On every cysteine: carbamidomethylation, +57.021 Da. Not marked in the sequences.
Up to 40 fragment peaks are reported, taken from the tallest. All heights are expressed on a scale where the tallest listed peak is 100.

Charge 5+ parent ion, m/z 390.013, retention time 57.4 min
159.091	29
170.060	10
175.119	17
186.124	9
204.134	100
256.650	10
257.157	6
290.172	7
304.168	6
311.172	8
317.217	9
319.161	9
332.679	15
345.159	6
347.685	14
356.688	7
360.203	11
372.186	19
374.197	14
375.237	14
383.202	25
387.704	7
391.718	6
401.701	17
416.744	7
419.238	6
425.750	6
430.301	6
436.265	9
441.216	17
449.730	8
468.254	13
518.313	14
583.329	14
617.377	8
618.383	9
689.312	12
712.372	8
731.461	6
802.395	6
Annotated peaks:
159.09 → immonium W
383.20 → b(7) 2+
175.12 → y(1)
441.22 → y(7)-NH3 2+
332.68 → b(6) 2+
583.33 → y(5)
374.20 → b(7)-H2O 2+
347.69 → y(6)-H2O 2+
375.24 → y(3)
468.25 → b(9) 2+
256.65 → y(4) 2+
712.37 → y(6)
449.73 → y(7) 2+
356.69 → y(6) 2+
304.17 → b(5) 2+
Candidate: LRAEHGTIGLWEAHSIR - 99%
Formula: C86H136N28O24
Matched intensity: 41%
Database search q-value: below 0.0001
Source protein: N-Formylglutamate amidohydrolase (hutG1, Q1LJF3)
Position in protein: 142-158
Observed mass: 1945.029 Da
Order taken from the database: L1-H5, I8-G9, S15-I16

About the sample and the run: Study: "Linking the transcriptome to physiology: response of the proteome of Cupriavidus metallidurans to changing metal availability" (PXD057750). The specimen is from Cupriavidus metallidurans CH34. Sample details: medium: Tris-buffered mineral salt medium with sodium gluconate. The digestion used trypsin. Measured on Orbitrap Exploris 480 (HCD).